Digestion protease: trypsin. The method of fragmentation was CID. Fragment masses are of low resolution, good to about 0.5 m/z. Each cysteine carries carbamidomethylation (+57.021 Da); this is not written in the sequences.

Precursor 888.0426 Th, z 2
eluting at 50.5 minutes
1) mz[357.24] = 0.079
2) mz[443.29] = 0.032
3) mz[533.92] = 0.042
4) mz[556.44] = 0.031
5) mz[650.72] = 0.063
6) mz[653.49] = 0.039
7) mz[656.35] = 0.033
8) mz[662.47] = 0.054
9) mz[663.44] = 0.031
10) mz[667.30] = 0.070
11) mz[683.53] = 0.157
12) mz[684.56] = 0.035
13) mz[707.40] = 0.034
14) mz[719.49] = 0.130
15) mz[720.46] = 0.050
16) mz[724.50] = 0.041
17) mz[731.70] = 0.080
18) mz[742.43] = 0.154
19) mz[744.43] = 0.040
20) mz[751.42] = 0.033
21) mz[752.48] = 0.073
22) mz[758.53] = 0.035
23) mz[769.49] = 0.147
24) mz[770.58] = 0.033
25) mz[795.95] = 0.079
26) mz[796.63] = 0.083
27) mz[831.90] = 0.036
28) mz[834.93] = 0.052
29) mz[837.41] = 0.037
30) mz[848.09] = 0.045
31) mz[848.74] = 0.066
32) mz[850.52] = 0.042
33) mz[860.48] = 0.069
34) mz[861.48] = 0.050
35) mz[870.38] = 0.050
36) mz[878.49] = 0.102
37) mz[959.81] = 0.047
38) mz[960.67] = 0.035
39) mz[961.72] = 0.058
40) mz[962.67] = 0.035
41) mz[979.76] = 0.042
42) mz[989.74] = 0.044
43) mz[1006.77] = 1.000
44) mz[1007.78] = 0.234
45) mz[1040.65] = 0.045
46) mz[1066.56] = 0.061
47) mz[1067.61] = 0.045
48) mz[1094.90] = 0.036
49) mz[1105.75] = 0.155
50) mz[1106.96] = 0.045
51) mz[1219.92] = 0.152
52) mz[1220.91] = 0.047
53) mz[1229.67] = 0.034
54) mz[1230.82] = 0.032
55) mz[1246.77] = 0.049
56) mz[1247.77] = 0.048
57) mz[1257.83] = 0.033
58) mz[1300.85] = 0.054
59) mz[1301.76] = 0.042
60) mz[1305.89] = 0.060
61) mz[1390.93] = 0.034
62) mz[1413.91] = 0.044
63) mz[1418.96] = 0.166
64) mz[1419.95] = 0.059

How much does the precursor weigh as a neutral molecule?
Result 1774.071 Da; calc: (m/z − 1.00728) × 2.

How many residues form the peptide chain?
The peptide is 16 residues long.

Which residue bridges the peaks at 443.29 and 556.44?
The observed gap, 113.15, agrees with the residue mass of leucine or isoleucine (L/I), 113.08.

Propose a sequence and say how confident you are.
LAEELNVPLLGRIPLK, 0.99

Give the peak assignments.
- 1006.77: y9
- 1007.78: y9 M+1
- 1418.96: b13
- 683.53: y6
- 1105.75: y10
- 1219.92: y11
- 769.49: b7
- 796.63: y7
- 357.24: y3
- 752.48: b7-NH3
- 1305.89: b12
- 1419.95: b13 M+1
- 1220.91: y11 M+1
- 989.74: y9-NH3
- 979.76: b9
- 684.56: y6 M+1
- 1390.93: a13
- 770.58: b7 M+1
- 751.42: b7-H2O
- 443.29: b4
- 556.44: b5

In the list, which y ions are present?
y3, y6, y7, y9, y10 and y11.

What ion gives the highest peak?
The ion observed at m/z 1006.77 is y9. It represents the last 9 residues (PLLGRIPLK), charge 1+.

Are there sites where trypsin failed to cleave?
1 left uncut: after R12.